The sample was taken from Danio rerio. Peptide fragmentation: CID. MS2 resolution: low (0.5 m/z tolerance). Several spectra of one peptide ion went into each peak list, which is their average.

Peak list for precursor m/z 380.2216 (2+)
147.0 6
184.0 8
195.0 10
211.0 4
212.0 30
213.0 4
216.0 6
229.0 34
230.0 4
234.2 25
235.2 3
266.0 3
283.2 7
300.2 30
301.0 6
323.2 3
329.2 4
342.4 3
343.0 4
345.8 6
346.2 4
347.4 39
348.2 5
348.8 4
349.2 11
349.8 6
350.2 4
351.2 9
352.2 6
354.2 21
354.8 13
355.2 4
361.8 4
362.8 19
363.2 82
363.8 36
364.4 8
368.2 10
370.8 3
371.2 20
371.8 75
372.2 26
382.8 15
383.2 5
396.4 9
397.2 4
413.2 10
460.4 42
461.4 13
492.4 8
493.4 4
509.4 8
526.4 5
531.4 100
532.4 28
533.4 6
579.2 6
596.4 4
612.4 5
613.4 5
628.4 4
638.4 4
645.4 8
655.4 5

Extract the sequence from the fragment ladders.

The neutral mass of the precursor (m/z 380.2216, 2+) is 758.429 Da.

From the C-terminus, the y series, with water plus one proton (19.018) as its origin:
y2 234.2: +215.2 = a gap that may be K/Q + S, or N + T (this step gives no order)
y3 347.4: +113.2 = L/I
y4 460.4: +113.0 = L/I
y5 531.4: +71.0 = A
y6 645.4: +114.0 = N
From: last y ion; to: whole peptide (MH+); difference: 114.0 = N

Series: b; read from: N-terminus; start: a proton (1.007):
b2 229.0: +228.0 = a gap that may be D + L/I, or E + V, or M + P, or N + N (this step gives no order)
b3 300.2: +71.2 = A
b4 413.2: +113.0 = L/I
b5 526.4: +113.2 = L/I
b6 613.4: +87.0 = S
Final b -> MH+ less water: 128.0 = K/Q

The spectrum matches NNAIISK, whose calculated mass is 758.429 Da. The mass differences alone cannot distinguish L from I or K from Q.

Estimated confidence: very strong, 99%
Identified fragments: 229.0 b2, 234.2 y2, 283.2 b3-NH3, 300.2 b3, 347.4 y3, 371.2 precursor-H2O²⁺, 413.2 b4, 460.4 y4, 461.4 y4 M+1, 509.4 b5-NH3, 526.4 b5, 531.4 y5, 532.4 y5 M+1, 596.4 b6-NH3, 613.4 b6, 628.4 y6-NH3, 645.4 y6